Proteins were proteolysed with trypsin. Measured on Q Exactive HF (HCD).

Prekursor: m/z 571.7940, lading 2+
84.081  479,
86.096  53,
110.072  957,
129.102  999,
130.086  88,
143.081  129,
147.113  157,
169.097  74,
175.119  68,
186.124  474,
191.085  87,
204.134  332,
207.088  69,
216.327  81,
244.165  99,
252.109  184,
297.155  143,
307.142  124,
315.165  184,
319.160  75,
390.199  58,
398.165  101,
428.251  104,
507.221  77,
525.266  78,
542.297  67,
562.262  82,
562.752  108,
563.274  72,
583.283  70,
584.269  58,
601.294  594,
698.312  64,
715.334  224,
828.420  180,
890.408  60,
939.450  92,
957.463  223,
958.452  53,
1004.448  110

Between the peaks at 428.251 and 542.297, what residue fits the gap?
The distance between the peaks is 114.046, which fits the residue mass of asparagine (N), 114.043.

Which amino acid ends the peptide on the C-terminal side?
Residue: lysine (K).

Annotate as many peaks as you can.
[(147.113, "y1 +K"), (204.134, "y2 +G"), (319.160, "y3 +D"), (390.199, "y4 +A"), (601.294, "y6 +PN"), (715.334, "y7 +N"), (828.420, "y8 +L"), (957.463, "y9 +E"), (186.124, "b2 +GK"), (315.165, "b3 +E"), (428.251, "b4 +L"), (542.297, "b5 +N"), (939.450, "b9"), (129.102, "y1-18"), (130.086, "y1-17"), (583.283, "y6-18"), (584.269, "y6-17"), (698.312, "y7-17"), (169.097, "b2-17"), (297.155, "b3-18"), (525.266, "b5-17"), (563.274, "p-17^2"), (398.165, "internal-PNAD"), (84.081, "imm(K-17)"), (86.096, "imm(L/I)")]

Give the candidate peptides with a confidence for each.
#1 GKELNPNADGK (very high, 99%)

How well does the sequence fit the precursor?
Calculation gives m/z 571.7937, hence an error of +0.6 ppm.